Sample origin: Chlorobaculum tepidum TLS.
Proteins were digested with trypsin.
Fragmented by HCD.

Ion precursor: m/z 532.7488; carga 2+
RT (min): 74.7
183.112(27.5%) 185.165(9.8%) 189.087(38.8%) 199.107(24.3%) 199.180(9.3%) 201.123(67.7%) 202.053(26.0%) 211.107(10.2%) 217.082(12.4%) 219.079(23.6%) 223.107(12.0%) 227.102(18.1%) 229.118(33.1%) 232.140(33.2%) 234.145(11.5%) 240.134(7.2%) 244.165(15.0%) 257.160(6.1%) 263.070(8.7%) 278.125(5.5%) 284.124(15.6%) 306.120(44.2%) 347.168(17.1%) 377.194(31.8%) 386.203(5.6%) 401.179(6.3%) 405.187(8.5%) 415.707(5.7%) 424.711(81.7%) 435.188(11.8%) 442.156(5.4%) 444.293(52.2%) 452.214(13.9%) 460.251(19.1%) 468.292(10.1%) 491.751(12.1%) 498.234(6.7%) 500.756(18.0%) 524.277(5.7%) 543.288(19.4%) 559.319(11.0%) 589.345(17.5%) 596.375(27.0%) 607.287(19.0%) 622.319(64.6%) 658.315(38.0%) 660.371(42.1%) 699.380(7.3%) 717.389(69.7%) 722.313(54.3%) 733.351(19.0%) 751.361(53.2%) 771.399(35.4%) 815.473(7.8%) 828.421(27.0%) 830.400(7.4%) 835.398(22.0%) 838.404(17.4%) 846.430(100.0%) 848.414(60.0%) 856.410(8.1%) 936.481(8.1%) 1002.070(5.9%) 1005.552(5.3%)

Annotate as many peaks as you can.
234.145 is y2, 452.214 is y3, 622.319 is y5, 751.361 is y6, 848.414 is y7, 424.711 is y7++, 217.082 is b2, 435.188 is y3-NH3, 733.351 is y6-H2O, 830.400 is y7-H2O, 415.707 is y7-H2O++, 189.087 is a2, 284.124 is internal-PEG

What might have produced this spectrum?
DTPEGLW[Dioxidation]SK
ID confidence: probable, 90%

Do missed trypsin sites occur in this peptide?
No missed sites.

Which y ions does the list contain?
y2, y3, y5, y6 and y7.